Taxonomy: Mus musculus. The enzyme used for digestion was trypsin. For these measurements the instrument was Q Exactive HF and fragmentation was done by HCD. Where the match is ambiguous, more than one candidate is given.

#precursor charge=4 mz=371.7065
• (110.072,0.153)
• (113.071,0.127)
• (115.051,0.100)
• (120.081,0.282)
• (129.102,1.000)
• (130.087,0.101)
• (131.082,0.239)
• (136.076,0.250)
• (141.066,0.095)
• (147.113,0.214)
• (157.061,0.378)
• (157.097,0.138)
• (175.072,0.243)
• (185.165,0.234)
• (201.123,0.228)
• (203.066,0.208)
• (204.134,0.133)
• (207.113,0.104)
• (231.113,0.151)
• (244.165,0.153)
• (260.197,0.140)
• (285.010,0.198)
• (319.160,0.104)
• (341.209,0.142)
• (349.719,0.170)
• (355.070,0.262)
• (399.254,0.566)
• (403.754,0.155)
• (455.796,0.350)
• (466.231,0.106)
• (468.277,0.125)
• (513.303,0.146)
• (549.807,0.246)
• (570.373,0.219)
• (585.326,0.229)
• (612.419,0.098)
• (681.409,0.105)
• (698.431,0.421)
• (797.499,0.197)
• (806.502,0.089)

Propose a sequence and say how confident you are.
1) GVGTAYEGHVRIPK (0.99)

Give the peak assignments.
147.113: y1 | 244.165: y2 | 612.419: y5 | 806.502: y7 | 403.754: y7++ | 468.277: y8++ | 549.807: y9++ | 585.326: y10++ | 157.097: b2 | 130.087: y1-NH3 | 129.102: a2 | 110.072: immonium H | 136.076: immonium Y

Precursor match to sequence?
The m/z should be 371.7059 in theory, so the error is +1.7 ppm.

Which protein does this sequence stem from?
Serine/threonine-protein kinase MRCK alpha (Cdc42bpa, Q3UU96), residues 1067 to 1080.

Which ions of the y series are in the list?
y1, y2, y5, y7, y8, y9 and y10.

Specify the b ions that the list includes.
b2.